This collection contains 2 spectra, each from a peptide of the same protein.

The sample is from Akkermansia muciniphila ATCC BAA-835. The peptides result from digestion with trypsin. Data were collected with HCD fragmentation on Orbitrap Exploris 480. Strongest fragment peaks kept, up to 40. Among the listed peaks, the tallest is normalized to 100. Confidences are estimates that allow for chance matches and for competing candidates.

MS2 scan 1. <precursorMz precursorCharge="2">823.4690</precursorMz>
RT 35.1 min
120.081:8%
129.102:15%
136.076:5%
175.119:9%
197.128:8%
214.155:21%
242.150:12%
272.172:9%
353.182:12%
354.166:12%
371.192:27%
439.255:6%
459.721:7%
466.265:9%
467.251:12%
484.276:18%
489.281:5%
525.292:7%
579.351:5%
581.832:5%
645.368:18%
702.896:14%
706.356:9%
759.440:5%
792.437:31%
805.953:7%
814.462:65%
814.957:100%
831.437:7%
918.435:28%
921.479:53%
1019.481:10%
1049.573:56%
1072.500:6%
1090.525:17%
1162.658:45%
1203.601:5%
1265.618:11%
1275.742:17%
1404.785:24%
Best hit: QIEILKEFGVNSIR
Conf.: near certain
Fragment ions: 175.119 y1; 489.281 y4; 645.368 y6; 792.437 y7; 921.479 y8; 1049.573 y9; 525.292 y9^2; 1162.658 y10; 581.832 y10^2; 1275.742 y11; 1404.785 y12; 702.896 y12^2; 759.440 y13^2; 242.150 b2; 371.192 b3; 484.276 b4; 353.182 b3-18; 354.166 b3-17; 466.265 b4-18; 467.251 b4-17; 579.351 b5-18; 214.155 a2; 814.462 parent-18^2; 814.957 parent-17^2; 120.081 Imm-F
Probable co-eluting peptide: KVQGGFVDFDTAIATPDAMTEVR (3+), giving 706.356 y6; 831.437 b8; 918.435 y8; 1019.481 y9; 1090.525 y10; 1203.601 y11; 1265.618 b12

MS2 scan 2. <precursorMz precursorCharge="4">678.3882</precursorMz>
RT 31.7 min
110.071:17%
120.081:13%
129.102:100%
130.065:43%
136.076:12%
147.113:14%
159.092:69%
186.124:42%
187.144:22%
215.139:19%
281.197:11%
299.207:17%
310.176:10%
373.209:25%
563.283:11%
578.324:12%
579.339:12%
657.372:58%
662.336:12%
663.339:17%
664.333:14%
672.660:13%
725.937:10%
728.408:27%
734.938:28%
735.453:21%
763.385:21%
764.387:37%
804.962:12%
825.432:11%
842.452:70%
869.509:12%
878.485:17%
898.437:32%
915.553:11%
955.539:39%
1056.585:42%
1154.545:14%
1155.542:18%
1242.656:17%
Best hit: GKITSTLTLKNPTLWTLNAPHLYK
Conf.: near certain
Fragment ions: 147.113 y1; 310.176 y2; 657.372 y5; 728.408 y6; 842.452 y7; 955.539 y8; 1056.585 y9; 1242.656 y10; 186.124 b2; 299.207 b3; 915.553 b9; 734.938 b14^2; 129.102 y1-18; 825.432 y7-17; 281.197 b3-18; 725.937 b14-18^2; 187.144 int IT-28; 215.139 int IT; 110.071 Imm-H; 136.076 Imm-Y; 159.092 Imm-W

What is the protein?
Glycoside hydrolase family 2 sugar binding (Amuc_0290, B2UMS6).

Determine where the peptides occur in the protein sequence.
GKITSTLTLKNPTLWTLNAPHLYK (403-426), QIEILKEFGVNSIR (490-503).

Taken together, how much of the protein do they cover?
Sequence coverage is 4% (38 of 986 residues).